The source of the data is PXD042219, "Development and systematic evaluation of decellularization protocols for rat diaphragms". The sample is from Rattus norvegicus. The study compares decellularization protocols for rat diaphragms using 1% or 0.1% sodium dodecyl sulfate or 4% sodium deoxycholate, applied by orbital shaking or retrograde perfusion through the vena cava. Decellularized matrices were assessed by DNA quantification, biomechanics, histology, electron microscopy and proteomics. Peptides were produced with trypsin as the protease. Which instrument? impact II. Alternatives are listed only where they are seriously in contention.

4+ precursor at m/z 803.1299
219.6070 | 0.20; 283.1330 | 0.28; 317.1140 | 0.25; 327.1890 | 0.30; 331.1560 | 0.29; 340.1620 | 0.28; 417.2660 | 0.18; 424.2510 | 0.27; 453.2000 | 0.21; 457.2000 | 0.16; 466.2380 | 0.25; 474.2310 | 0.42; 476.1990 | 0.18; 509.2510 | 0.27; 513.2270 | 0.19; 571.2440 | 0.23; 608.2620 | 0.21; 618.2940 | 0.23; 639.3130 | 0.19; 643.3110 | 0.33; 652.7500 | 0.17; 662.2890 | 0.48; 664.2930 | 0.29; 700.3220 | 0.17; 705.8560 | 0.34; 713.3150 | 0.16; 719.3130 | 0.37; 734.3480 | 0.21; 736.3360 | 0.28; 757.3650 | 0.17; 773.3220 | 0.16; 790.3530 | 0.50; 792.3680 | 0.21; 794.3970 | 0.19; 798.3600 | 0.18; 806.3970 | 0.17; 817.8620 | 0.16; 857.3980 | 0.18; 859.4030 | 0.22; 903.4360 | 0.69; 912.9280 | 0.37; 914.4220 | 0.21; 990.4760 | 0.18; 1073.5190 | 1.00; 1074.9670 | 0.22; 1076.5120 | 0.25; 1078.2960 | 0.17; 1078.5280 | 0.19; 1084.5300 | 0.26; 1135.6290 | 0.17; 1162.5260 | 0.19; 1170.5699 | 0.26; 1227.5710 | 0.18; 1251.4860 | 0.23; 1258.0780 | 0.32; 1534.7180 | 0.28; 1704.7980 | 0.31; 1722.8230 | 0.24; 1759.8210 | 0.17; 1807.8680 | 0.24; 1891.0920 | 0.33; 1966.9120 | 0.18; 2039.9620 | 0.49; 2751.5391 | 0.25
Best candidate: GGAGPP[+15.9949]GPEGGKGPAGPP[+15.9949]GPP[+15.9949]GTSGPP[+15.9949]GLQGMP[+15.9949]GER - doubtful
Fragment annotation: b5 (340.1620), y4-NH3 (457.2000), y4 (474.2310), b13-H2O++ (509.2510), y6 (662.2890), b9 (736.3360), y7-NH3 (773.3220), y7 (790.3530), y26+++ (806.3970), y8 (903.4360), y10 (1073.5190), y11 (1170.5699), y12 (1227.5710), b25 (2039.9620)